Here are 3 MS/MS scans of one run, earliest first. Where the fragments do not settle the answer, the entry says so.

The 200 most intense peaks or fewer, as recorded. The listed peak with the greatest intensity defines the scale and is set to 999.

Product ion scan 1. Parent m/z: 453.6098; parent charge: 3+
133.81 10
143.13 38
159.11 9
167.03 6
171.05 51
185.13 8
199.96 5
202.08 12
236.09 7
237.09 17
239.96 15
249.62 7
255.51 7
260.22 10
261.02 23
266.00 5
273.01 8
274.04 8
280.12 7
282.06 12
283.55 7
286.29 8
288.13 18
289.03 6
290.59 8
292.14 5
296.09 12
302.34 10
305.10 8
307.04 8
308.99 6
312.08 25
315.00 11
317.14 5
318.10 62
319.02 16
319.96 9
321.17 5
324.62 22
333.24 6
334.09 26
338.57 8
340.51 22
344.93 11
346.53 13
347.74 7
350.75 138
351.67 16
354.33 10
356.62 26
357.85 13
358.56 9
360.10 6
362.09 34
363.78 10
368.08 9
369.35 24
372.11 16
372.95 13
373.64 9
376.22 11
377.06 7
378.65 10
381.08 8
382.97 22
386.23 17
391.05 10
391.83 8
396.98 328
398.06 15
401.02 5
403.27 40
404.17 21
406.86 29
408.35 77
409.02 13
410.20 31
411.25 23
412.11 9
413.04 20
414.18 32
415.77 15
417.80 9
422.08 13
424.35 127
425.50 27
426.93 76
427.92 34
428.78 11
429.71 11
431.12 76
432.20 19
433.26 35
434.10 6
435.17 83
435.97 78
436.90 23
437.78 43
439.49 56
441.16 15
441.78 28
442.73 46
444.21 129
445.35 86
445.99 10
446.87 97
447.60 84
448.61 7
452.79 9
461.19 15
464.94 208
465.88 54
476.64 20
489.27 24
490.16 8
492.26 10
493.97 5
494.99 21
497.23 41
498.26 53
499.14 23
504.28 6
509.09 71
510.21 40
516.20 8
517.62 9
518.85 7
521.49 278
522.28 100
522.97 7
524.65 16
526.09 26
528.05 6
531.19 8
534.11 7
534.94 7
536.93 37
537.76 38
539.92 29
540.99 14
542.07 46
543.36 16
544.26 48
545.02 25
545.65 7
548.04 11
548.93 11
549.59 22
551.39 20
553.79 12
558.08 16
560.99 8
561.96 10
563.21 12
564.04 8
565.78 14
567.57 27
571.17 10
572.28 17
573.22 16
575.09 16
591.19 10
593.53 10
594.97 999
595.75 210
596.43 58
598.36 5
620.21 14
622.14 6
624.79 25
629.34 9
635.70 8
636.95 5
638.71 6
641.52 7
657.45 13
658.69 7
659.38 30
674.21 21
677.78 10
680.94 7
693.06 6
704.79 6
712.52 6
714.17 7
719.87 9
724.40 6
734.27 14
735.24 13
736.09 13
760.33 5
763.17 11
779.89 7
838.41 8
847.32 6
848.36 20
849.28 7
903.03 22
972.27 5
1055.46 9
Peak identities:
- 444.21: y4
- 350.75: y6++ +AK[Carbamidomethyl]
- 408.35: y7++ +D
- 464.94: y8++ +I
- 521.49: y9++ +I
- 594.97: y10++ +F
- 396.98: y10+++
- 171.05: b2 +GL
- 318.10: b3 +F
- 431.12: b4 +I
- 544.26: b5 +I
- 659.38: b6 +D
- 143.13: a2
- 447.60: p-H2O+++
- 432.20: b4 isotope
Rank 1: GLFIIDAK[Carbamidomethyl]GVLR
How sure: 60%
Competing matches: GLFIID[Carbamidomethyl]AKGVLR - 5%

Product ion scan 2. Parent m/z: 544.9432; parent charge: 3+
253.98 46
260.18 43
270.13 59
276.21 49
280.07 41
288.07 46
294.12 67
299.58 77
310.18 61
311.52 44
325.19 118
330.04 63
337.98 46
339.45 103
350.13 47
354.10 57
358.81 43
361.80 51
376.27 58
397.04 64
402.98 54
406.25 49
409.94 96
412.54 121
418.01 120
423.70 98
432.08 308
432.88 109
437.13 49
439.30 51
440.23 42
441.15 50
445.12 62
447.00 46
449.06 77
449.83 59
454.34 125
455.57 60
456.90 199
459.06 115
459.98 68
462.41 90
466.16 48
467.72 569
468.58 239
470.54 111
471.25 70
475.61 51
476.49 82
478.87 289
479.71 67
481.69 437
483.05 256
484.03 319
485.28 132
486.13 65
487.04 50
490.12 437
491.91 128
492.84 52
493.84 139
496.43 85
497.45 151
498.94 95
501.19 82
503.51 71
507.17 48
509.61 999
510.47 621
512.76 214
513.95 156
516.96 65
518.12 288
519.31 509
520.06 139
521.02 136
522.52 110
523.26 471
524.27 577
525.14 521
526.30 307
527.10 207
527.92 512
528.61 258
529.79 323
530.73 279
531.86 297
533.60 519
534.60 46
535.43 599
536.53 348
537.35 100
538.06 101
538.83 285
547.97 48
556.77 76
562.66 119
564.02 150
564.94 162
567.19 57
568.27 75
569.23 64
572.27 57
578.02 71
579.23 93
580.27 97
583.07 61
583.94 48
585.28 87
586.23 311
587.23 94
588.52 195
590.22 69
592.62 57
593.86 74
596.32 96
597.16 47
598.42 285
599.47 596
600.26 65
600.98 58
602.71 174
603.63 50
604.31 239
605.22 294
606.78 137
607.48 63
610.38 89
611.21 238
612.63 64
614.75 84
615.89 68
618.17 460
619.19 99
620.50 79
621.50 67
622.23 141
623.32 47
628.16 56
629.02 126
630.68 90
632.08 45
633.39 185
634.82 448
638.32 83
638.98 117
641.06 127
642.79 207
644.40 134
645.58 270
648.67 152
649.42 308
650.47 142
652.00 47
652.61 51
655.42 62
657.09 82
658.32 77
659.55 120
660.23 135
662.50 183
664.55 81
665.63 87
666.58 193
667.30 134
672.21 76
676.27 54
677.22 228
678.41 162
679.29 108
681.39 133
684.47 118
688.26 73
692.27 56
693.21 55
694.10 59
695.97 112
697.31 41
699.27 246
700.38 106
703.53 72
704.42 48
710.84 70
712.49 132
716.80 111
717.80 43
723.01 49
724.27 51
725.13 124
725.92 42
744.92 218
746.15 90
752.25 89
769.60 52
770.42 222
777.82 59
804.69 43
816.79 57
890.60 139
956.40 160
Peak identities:
- 310.18: y2 +YK
- 586.23: y4 +EF
- 699.27: y5 +L
- 770.42: y6 +A
- 956.40: y7 +W
- 478.87: y7++
- 535.43: y8++ +L
- 744.92: y12++
- 507.17: b4
- 677.22: b6 +GL
- 339.45: b6++
- 432.08: b7++ +W
- 467.72: b8++ +A
- 524.27: b9++ +L
- 662.50: b11++ +EF
- 587.23: y4 isotope
- 700.38: y5 isotope
Rank 1: [Carbamidomethyl]-SPQHGLWALEFYK
How sure: 55%
Competing matches: SPQH[Carbamidomethyl]GLWALEFYK - 15%

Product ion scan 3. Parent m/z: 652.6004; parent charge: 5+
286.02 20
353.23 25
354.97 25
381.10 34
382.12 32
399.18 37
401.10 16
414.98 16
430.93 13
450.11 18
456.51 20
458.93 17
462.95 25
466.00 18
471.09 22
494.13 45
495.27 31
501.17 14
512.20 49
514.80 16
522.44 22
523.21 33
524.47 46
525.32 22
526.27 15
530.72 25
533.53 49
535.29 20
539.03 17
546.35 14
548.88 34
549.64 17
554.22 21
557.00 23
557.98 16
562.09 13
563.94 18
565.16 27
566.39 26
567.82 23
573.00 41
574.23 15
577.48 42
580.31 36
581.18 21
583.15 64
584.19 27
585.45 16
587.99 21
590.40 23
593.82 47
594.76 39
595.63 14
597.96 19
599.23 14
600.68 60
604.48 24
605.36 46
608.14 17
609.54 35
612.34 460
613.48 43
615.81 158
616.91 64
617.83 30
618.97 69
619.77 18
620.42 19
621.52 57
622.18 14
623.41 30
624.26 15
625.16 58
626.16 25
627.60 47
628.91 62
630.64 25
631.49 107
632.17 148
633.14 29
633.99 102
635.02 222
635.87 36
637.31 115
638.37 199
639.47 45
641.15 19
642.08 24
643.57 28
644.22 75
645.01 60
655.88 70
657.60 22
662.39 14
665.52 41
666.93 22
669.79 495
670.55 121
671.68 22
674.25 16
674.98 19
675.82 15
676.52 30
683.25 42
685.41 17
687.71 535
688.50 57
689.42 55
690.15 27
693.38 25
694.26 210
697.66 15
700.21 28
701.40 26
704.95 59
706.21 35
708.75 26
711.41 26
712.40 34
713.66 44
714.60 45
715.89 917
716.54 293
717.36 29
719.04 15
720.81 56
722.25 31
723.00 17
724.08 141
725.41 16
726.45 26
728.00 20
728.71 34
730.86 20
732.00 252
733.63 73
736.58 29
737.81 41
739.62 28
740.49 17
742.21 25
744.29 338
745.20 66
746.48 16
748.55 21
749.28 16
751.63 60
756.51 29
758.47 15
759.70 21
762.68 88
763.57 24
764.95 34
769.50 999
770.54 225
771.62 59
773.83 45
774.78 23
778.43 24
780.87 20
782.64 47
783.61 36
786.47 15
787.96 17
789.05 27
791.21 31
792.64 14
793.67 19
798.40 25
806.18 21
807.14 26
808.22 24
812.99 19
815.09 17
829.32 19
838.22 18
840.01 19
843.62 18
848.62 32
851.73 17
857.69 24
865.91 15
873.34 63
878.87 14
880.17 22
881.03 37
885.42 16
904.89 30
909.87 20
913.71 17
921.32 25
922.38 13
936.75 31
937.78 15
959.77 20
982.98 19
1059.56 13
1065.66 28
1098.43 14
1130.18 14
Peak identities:
- 732.00: y20+++
- 1065.66: b11
- 612.34: y17-H2O+++ or a7
- 694.26: y19+++ or y13++
Rank 1: ALTLIAGSPLKIDLRPVLGEGVPILASFLRK isolated at M+1
How sure: 55%

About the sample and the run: The protein sample was treated with trypsin for digestion. Ion dissociation was performed by CID. Fragment tolerance: 0.5 m/z.